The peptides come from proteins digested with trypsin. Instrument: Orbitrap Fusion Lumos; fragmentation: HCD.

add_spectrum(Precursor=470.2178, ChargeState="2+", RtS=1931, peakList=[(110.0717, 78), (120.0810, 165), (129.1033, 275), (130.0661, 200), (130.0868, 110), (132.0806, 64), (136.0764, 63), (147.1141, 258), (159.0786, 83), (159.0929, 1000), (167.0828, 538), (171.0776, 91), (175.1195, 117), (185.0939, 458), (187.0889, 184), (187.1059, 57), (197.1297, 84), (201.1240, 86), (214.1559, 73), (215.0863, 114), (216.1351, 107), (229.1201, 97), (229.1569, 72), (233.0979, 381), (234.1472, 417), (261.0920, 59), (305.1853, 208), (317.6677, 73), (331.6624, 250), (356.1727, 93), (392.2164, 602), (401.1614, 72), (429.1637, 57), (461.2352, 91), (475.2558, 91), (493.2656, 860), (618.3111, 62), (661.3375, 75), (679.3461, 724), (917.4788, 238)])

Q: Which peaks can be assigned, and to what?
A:
ion	m/z
y1 +K	147.1141
y2 +S	234.1472
y3 +A	305.1853
y4 +S	392.2164
y5 +T	493.2656
y6 +W	679.3461
b2 +EM	261.0920
y1-H2O	129.1033
y1-NH3	130.0868
y2-H2O	216.1351
y5-H2O	475.2558
y6-H2O	661.3375
y6-NH3++	331.6624
b3-H2O	429.1637
a2	233.0979
internal-SA	159.0786
imm(W)	159.0929

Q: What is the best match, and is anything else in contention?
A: EMWTSASK - 99%

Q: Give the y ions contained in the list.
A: y1, y2, y3, y4, y5 and y6.